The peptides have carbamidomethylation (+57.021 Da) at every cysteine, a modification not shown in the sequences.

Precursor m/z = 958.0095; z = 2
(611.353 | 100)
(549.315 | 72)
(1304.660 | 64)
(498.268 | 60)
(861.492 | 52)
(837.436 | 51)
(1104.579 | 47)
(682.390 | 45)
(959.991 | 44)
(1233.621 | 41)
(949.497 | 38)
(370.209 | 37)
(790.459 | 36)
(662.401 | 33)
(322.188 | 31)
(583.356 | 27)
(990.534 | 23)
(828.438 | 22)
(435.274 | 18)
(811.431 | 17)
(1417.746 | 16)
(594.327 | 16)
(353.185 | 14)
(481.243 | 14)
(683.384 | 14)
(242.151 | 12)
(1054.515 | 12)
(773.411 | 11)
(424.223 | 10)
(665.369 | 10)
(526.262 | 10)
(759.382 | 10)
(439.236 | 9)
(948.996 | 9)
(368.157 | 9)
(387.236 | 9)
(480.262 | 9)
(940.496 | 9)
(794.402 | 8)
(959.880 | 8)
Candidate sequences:
1) LQQQIAENEAQINLFR (prob. 99%)
Chemical formula: C83H135N25O27
Calculated mass: 1913.9959 Da
Precursor error: +4.4 ppm
Explained intensity: 88%
Backbone bonds with an ion: 13 of 15
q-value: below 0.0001
Observed mass: 1914.004 Da
Residues the ladder does not order: L1-Q2, F15-R16
Fragment annotation:
  611.353 b5
  549.315 y4
  1304.660 y11
  498.268 b4
  861.492 y7
  837.436 y14^2
  1104.579 y9
  682.390 b6
  1233.621 y10
  949.497 parent-NH3^2
  370.209 b3
  790.459 y6
  662.401 y5
  322.188 y2
  583.356 a5
  990.534 y8
  828.438 y14-H2O^2
  435.274 y3
  811.431 b7
  1417.746 y12
  594.327 b5-NH3
  353.185 b3-NH3
  481.243 b4-NH3
  242.151 b2
  1054.515 b9
  773.411 y13^2
  665.369 b6-NH3
  948.996 parent-H2O^2
  480.262 b4-H2O
  794.402 b7-NH3

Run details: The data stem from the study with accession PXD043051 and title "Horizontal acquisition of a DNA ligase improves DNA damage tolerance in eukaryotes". Origin (species): Adineta vaga. The enzyme used for digestion was trypsin. Source instrument: timsTOF Pro.